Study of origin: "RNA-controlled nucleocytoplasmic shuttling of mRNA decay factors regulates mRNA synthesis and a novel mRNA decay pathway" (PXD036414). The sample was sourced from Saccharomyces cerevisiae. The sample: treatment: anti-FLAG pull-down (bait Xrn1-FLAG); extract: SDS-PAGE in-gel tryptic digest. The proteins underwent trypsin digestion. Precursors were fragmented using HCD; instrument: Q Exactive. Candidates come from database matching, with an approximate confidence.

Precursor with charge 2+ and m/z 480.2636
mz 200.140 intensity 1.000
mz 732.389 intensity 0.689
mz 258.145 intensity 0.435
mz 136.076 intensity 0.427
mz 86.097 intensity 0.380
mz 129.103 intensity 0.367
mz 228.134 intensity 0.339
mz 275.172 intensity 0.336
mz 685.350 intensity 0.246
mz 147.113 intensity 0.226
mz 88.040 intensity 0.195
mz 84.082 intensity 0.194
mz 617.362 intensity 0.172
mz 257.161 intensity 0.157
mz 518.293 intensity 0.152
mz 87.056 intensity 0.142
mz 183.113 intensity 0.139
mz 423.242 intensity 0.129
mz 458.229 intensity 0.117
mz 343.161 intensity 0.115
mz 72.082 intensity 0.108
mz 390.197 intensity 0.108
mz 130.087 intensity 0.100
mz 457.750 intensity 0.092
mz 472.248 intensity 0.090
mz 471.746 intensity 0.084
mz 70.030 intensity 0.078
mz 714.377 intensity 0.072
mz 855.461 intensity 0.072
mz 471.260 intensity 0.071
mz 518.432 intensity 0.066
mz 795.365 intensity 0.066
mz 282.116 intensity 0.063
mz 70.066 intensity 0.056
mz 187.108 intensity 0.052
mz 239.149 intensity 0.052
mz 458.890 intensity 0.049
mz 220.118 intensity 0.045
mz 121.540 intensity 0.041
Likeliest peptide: NIDVKDQK
Est. probability: 0.50
Alternative assignments: NLDVKDQK 0.50
Mass alone cannot separate the I and L versions.
Peaks accounted for (top candidate):
mz 200.140 intensity 1.000 (a2)
mz 732.389 intensity 0.689 (y6)
mz 258.145 intensity 0.435 (y2-NH3)
mz 136.076 intensity 0.427 (n/a)
mz 86.097 intensity 0.380 (L/I immonium)
mz 129.103 intensity 0.367 (y1-H2O)
mz 228.134 intensity 0.339 (b2)
mz 275.172 intensity 0.336 (y2)
mz 685.350 intensity 0.246 (b6)
mz 147.113 intensity 0.226 (y1)
mz 88.040 intensity 0.195 (D immonium)
mz 84.082 intensity 0.194 (K-NH3 immonium)
mz 617.362 intensity 0.172 (y5)
mz 257.161 intensity 0.157 (y2-H2O)
mz 518.293 intensity 0.152 (y4)
mz 87.056 intensity 0.142 (a1)
mz 183.113 intensity 0.139 (n/a)
mz 423.242 intensity 0.129 (y7 2+)
mz 458.229 intensity 0.117 (n/a)
mz 343.161 intensity 0.115 (b3)
mz 72.082 intensity 0.108 (V immonium)
mz 390.197 intensity 0.108 (y3)
mz 130.087 intensity 0.100 (y1-NH3)
mz 457.750 intensity 0.092 (n/a)
mz 472.248 intensity 0.090 (precursor-NH3 2+ M+1)
mz 471.746 intensity 0.084 (precursor-NH3 2+)
mz 70.030 intensity 0.078 (n/a)
mz 714.377 intensity 0.072 (y6-H2O)
mz 855.461 intensity 0.072 (n/a)
mz 471.260 intensity 0.071 (precursor-H2O 2+)
mz 518.432 intensity 0.066 (n/a)
mz 795.365 intensity 0.066 (n/a)
mz 282.116 intensity 0.063 (n/a)
mz 70.066 intensity 0.056 (n/a)
mz 187.108 intensity 0.052 (n/a)
mz 239.149 intensity 0.052 (n/a)
mz 458.890 intensity 0.049 (n/a)
mz 220.118 intensity 0.045 (n/a)
mz 121.540 intensity 0.041 (n/a)